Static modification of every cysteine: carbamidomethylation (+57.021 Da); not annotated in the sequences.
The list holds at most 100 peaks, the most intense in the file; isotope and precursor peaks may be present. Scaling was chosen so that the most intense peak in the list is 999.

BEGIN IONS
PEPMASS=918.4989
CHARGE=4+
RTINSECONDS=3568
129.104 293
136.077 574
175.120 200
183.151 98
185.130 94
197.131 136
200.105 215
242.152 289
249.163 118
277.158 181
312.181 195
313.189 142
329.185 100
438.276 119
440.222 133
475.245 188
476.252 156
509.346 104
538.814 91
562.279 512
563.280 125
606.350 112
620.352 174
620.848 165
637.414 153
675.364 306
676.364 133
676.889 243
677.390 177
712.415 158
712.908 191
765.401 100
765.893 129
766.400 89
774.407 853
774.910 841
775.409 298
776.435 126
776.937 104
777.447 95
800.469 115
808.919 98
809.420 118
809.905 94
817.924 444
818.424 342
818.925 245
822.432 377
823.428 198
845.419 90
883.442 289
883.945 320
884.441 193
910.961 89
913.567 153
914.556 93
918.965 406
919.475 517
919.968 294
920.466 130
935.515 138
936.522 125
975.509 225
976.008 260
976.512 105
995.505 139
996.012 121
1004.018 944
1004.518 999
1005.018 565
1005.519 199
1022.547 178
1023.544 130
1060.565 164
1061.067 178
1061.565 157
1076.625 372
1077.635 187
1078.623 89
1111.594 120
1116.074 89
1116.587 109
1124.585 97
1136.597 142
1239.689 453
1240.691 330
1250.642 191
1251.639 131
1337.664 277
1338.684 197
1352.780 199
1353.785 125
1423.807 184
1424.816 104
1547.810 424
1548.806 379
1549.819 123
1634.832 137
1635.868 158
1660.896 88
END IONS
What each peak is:
y(1) +R	175.120
y(2) +H	312.181
y(3) +Y	475.245
y(4) +S	562.279
y(5) +L	675.364
y(6) +F	822.432
y(7) +L	935.515
y(8) +S	1022.547
y(9) +N	1136.597
y(10) +N	1250.642
y(11) +S	1337.664
y(13) +PL	1547.810
y(13)++	774.407
y(14) +S	1634.832
y(14)++	817.924
y(15)++ +M	883.442
y(17)++ +IA	975.509
y(18)++ +G	1004.018
y(19)++ +I	1060.565
y(20)++ +Q	1124.585
b(5)	509.346
b(6) +Q	637.414
b(7) +Y	800.469
b(8) +L	913.567
b(9) +Y	1076.625
b(9)++	538.814
b(10) +Y	1239.689
b(10)++	620.352
b(11) +L	1352.780
b(11)++	676.889
b(12) +A	1423.807
b(12)++	712.415
b(13)++ +Q	776.435
y(5)-H2O++	329.185
y(13)-H2O++	765.401
y(13)-NH3++	765.893
y(14)-H2O++	808.919
y(14)-NH3++	809.420
y(18)-NH3++	995.505
y(20)-NH3++	1116.074
internal-LA	185.130
internal-PV	197.131
internal-AQ	200.105
internal-LQ	242.152
internal-YL-CO	249.163
internal-YL	277.158
internal-LAQ	313.189
internal-PVLQ	438.276
internal-YLY	440.222
internal-YLAQ	476.252
Imm-Y	136.077
y(4) M+1	563.280
b(10)++ M+1	620.848
y(5) M+1	676.364
b(11)++ M+1	677.390
y(13)-NH3++ M+1	766.400
y(13)++ M+1	774.910
y(13)++ M+2	775.409
b(13)++ M+1	776.937
y(14)++ M+1	818.424
y(14)++ M+2	818.925
y(6) M+1	823.428
y(15)++ M+1	883.945
y(15)++ M+2	884.441
y(7) M+1	936.522
y(17)++ M+1	976.008
y(17)++ M+2	976.512
y(18)-NH3++ M+1	996.012
y(18)++ M+1	1004.518
y(18)++ M+2	1005.018
y(18)++ M+3	1005.519
y(8) M+1	1023.544
y(19)++ M+1	1061.067
y(19)++ M+2	1061.565
b(9) M+1	1077.635
b(10) M+1	1240.691
y(10) M+1	1251.639
b(11) M+1	1353.785
b(12) M+1	1424.816
y(13) M+1	1548.806
y(13) M+2	1549.819
Sequence: KAPVLQYLYYLAQIGIAMSPLSNNSLFLSYHR
Conf.: firm
Mods: none
Formula: C172H264N42O45S
Precursor error: +7.7 ppm
Share of listed intensity explained: 85%
Cleavages seen: 25 of 31
Precursor neutral mass: 3669.966 Da
Order taken from the database: K1-L5, I16-A17, P20-L21

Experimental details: Organism(s): Homo sapiens. Protease used: trypsin. For these spectra the fragmentation method was HCD.